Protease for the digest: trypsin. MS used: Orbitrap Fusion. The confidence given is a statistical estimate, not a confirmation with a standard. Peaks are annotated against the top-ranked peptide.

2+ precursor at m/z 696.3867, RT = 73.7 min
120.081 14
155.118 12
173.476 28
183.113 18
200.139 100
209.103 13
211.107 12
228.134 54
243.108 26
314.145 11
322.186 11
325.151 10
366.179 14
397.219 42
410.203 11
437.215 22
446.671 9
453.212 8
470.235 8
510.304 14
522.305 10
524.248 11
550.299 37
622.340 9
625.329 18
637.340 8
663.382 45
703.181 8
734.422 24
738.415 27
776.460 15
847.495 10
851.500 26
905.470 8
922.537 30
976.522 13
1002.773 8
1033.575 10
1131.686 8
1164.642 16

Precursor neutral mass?
Applying (m/z − 1.00728) × 2 yields 1390.759 Da.

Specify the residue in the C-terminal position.
Residue: glycine (G).

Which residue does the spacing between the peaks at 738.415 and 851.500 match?
gap=113.085; residue=leucine or isoleucine (L/I); residue mass=113.084

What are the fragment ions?
397.219: y4
510.304: y5
625.329: y6
738.415: y7
851.500: y8
922.537: y9
1164.642: y11
228.134: b2
470.235: b4
1033.575: y10-NH3
211.107: b2-NH3
325.151: b3-NH3
453.212: b4-NH3
524.248: b5-NH3
200.139: a2
209.103: int(HA)
243.108: int(NQ)
314.145: int(NQA)
322.186: int(LHA)
366.179: int(DLH)
437.215: int(DLHA)

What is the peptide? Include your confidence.
NLNQALLDLHALG
Reliability: 0.99